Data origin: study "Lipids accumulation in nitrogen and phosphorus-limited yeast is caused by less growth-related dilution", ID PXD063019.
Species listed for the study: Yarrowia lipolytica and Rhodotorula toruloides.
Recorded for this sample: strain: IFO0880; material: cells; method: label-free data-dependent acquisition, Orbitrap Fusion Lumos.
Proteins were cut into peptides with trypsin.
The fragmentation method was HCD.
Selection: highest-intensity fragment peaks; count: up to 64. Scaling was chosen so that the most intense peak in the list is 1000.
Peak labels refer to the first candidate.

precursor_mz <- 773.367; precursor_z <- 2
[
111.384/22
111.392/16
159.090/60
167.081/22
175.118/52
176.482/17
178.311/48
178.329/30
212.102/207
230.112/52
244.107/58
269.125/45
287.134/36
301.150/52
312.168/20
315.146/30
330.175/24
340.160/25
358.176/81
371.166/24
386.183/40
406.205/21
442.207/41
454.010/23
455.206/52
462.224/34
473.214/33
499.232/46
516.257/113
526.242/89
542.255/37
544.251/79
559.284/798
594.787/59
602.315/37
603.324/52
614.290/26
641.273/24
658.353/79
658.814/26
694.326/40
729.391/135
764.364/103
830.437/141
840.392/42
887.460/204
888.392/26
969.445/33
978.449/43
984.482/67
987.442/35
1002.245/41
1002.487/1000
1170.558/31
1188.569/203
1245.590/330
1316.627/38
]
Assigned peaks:
175.12,y1 +R
462.22,y4 +ASE
559.28,y5 +P
658.35,y6 +V
729.39,y7 +A
830.44,y8 +T
887.46,y9 +G
1002.49,y10 +N(+0.98)
1188.57,y11 +W
594.79,y11^2+
1245.59,y12 +G
1316.63,y13 +A
658.81,y13^2+
694.33,y14^2+ +A
230.11,b3 +ASA
301.15,b4 +A
358.18,b5 +G
544.25,b6 +W
888.39,b10
987.44,b11 +V
287.13,y2-NH3
542.26,y5-NH3
984.48,y10-H2O
1170.56,y11-H2O
614.29,y12-H2O^2+
212.10,b3-H2O
340.16,b5-H2O
526.24,b6-H2O
641.27,b7-H2O
969.45,b11-H2O
330.18,a5
516.26,a6
764.36,precursor-H2O^2+
244.11,internal GW
315.15,internal AGW
386.18,internal AAGW
159.09,Imm-W
Best match: ASAAGWN(+0.98)GTAVPASER (99%)
Modified residues: deamidation on N7
Bond coverage: 12 of 15
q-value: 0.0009
Source protein: Putative amino acid transporter (FGENESH: predicted gene_8.428, A0A0K3CJ85)
Protein positions: 140-155
Protein's organism: Rhodotorula toruloides
Observed mass: 1544.719 Da